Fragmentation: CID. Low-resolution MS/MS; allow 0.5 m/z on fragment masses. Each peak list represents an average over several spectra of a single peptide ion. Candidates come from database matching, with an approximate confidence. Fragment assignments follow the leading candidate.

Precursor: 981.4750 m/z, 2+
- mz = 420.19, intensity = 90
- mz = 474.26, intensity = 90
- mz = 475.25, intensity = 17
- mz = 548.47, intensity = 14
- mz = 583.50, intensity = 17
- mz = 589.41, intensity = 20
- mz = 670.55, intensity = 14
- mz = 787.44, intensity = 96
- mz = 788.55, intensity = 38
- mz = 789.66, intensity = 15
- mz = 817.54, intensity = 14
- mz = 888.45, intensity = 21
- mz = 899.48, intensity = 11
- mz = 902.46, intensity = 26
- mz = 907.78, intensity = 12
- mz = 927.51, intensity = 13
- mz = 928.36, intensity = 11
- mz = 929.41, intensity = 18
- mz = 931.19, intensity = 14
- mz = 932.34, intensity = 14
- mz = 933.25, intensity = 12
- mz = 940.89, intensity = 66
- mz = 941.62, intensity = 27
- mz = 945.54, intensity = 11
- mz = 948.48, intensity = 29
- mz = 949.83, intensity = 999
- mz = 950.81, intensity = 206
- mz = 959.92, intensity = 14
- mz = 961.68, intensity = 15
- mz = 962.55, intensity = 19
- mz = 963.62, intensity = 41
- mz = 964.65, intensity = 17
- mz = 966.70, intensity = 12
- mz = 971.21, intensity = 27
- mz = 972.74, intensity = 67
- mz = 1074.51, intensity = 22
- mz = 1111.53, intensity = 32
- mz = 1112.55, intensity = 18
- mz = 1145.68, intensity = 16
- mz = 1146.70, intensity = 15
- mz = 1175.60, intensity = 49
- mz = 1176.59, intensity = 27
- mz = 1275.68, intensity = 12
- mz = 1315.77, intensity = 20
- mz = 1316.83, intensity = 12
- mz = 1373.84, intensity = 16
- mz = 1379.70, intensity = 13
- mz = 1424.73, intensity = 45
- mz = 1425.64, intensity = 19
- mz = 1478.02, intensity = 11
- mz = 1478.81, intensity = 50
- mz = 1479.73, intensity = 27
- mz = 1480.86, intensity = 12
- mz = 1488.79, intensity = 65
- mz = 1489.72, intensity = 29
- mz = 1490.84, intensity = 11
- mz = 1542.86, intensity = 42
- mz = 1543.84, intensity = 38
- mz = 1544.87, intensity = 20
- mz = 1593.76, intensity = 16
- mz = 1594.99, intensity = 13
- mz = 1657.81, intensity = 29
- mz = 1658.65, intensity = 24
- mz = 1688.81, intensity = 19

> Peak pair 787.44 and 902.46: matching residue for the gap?
Spacing 115.02 -> aspartate (D), residue mass 115.03.

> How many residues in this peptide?
15 residues long.

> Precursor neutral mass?
The value is 1960.935 Da, the product of (m/z − 1.00728) and 2.

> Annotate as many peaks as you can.
474.26: y4
589.41: y5 +D
787.44: y7 +VV
902.46: y8 +D
1074.51: y10 +TA
1542.86: y14
420.19: b1 +[iTRAQ8plex]-D
888.45: b5
1175.60: b8 +TAD
1488.79: b11 +VVD
475.25: y4 iso1
788.55: y7 iso1
1176.59: b8 iso1
1489.72: b11 iso1
1543.84: y14 iso1

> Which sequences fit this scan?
{"[iTRAQ8plex]-DYSM[Oxidation]ATADVVDAEVR": "99%"}

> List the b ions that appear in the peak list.
b1, b5, b8 and b11.